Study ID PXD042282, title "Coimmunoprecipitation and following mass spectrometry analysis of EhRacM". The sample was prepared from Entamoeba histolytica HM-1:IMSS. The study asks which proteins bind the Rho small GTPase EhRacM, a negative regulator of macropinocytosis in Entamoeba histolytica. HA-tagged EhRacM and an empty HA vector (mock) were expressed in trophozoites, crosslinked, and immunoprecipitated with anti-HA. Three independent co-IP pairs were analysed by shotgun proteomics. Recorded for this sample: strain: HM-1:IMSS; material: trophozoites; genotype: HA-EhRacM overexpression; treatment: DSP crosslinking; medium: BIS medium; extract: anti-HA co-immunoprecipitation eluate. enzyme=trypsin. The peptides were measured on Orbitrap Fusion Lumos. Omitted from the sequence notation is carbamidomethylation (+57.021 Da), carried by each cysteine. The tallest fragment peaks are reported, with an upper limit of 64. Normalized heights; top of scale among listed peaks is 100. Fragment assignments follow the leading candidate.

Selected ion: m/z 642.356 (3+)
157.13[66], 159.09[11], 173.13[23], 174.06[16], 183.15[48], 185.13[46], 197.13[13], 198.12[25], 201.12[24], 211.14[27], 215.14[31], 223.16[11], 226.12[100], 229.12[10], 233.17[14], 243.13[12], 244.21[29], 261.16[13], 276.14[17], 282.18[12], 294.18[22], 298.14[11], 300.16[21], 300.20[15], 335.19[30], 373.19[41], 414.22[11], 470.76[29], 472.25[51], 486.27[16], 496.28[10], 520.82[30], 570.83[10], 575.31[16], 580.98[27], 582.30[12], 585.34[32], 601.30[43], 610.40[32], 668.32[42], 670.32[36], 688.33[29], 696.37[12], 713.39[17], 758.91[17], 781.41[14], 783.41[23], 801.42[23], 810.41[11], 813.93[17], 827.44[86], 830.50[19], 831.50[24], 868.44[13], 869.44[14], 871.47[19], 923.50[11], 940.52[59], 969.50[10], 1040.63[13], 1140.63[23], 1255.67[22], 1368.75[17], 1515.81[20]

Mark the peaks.
335.19  y3
472.25  y4
585.34  y5
713.39  y6
827.44  y7
414.22  y7(2+)
940.52  y8
470.76  y8(2+)
1140.63  y10
570.83  y10(2+)
1255.67  y11
1368.75  y12
1515.81  y13
580.98  y15(3+)
185.13  b2
282.18  b3
696.37  y6-NH3
810.41  y7-NH3
923.50  y8-NH3
813.93  y14-NH3(2+)
157.13  a2
373.19  internal PQF
486.27  internal PQFL
601.30  internal PQFLD
688.33  internal PQFLDS

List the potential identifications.
IAPQFLDSILNQIHSTK (confidence 99%)